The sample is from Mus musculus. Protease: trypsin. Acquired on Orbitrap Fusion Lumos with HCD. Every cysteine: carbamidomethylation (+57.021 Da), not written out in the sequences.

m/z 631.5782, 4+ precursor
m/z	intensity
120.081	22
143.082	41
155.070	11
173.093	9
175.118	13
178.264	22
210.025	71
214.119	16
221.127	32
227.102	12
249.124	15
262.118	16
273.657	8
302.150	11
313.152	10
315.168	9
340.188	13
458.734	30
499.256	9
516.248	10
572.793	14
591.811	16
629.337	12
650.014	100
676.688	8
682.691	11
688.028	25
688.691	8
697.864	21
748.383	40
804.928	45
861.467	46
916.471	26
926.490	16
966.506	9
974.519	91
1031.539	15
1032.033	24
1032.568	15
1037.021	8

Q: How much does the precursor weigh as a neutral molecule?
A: The expression (m/z − 1.00728) × 4 evaluates to 2522.284 Da.

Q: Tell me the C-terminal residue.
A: R = arginine.

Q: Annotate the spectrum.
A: 175.118: y1; 273.657: y4^2+; 916.471: y8; 458.734: y8^2+; 516.248: y9^2+; 572.793: y10^2+; 629.337: y11^2+; 697.864: y12^2+; 748.383: y13^2+; 499.256: y13^3+; 804.928: y14^2+; 861.467: y15^2+; 974.519: y17^2+; 650.014: y17^3+; 1031.539: y18^2+; 688.028: y18^3+; 143.082: b2; 214.119: b3; 315.168: b4; 173.093: internal AT; 221.127: internal TF-28; 227.102: internal PE; 249.124: internal TF; 262.118: internal FN; 340.188: internal PEL; 120.081: immonium F; 1032.033: y18^2+ M+1

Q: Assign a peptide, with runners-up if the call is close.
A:
#1 AAATFNPELITHILDGSPENTRR | 99%

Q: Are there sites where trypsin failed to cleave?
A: 1, on the C-terminal side of R22.